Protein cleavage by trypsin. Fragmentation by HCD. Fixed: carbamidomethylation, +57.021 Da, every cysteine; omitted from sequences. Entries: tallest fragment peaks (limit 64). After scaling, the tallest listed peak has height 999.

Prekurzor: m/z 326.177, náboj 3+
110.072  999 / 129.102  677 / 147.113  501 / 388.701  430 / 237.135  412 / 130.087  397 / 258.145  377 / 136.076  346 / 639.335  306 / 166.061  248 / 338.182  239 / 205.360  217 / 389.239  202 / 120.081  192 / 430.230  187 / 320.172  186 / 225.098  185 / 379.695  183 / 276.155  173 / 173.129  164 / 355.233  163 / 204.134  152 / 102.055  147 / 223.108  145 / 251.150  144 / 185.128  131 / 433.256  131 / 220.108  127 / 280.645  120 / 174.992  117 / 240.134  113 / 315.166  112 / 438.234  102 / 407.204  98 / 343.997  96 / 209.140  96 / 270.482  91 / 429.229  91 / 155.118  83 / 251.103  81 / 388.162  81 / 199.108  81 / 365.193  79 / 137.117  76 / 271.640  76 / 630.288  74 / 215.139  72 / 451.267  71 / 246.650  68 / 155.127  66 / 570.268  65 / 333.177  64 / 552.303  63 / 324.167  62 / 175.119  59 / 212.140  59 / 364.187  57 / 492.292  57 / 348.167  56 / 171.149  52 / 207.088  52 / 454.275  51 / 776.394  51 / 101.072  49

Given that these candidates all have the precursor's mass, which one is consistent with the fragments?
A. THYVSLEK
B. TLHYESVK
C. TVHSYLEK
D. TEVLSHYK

Option C, TVHSYLEK.

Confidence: confident
Fragment matches:
y1	147.113
y2	276.155
y3	389.239
y4	552.303
y5	639.335
y5++	320.172
y6	776.394
y6++	388.701
y7++	438.234
b3	338.182
y1-H2O	129.102
y1-NH3	130.087
y2-H2O	258.145
y6-H2O++	379.695
y7-H2O++	429.229
b4-H2O	407.204
b5-H2O	570.268
a2	173.129
int. HS-H2O	207.088
int. VH-CO	209.140
int. SY-CO	223.108
int. HS	225.098
int. VH	237.135
int. SY	251.103
int. VHS	324.167
int. SYL	364.187
int. HSY	388.162
imm(E)	102.055
imm(H)	110.072
imm(Y)	136.076